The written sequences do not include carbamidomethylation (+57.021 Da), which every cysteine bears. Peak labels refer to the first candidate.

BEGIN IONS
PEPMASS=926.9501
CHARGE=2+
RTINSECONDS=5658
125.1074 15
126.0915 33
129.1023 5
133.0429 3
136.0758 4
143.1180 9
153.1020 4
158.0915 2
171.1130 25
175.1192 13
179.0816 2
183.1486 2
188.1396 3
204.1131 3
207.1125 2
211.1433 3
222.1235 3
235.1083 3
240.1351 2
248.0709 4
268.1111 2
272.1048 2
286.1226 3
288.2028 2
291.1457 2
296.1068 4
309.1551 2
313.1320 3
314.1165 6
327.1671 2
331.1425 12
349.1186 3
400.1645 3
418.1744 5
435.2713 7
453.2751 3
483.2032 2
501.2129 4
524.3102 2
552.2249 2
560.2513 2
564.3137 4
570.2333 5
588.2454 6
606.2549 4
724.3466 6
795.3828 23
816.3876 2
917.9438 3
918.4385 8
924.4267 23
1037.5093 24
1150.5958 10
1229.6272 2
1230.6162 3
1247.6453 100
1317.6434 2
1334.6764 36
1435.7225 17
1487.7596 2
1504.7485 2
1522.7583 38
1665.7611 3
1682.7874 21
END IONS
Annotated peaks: 175.1192 [y1 +R], 288.2028 [y2 +L], 435.2713 [y3 +F], 564.3137 [y4 +E], 724.3466 [y5 +C], 795.3828 [y6 +A], 924.4267 [y7 +E], 1037.5093 [y8 +L], 1150.5958 [y9 +L], 1247.6453 [y10 +P], 1334.6764 [y11 +S], 1435.7225 [y12 +T], 1522.7583 [y13 +S], 1682.7874 [y14 +C], 171.1130 [b1 +(+42.01)-K], 331.1425 [b2 +C], 418.1744 [b3 +S], 606.2549 [b5 +TS], 816.3876 [b7 +PL], 158.0915 [y1-NH3], 1229.6272 [y10-H2O], 1230.6162 [y10-NH3], 1317.6434 [y11-NH3], 1504.7485 [y13-H2O], 1665.7611 [y14-NH3], 313.1320 [b2-H2O], 314.1165 [b2-NH3], 400.1645 [b3-H2O], 501.2129 [b4-H2O], 588.2454 [b5-H2O], 143.1180 [a1], 917.9438 [precursor-H2O++], 918.4385 [precursor-NH3++], 183.1486 [int(PL-CO)], 211.1433 [int(PL)], 248.0709 [int(CS)], 349.1186 [int(CST)], 524.3102 [int(PLLEA)], 133.0429 [Imm-C(cam)]
Best candidate: (+42.01)-KCSTSPLLEACEFLR
Estimated confidence: very strong
Other contenders: none
Modified residues: acetylation on the N-terminus; Mass error: -0.1 ppm; Intensity explained: 80%; Source protein: Lactotransferrin (LTF, P02788); Protein positions: 695-709; Measured neutral mass: 1851.886 Da; Residues the ladder does not order: none

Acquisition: The analysed material came from Homo sapiens. Digestion protease: trypsin. Tandem mass spectra were obtained by HCD.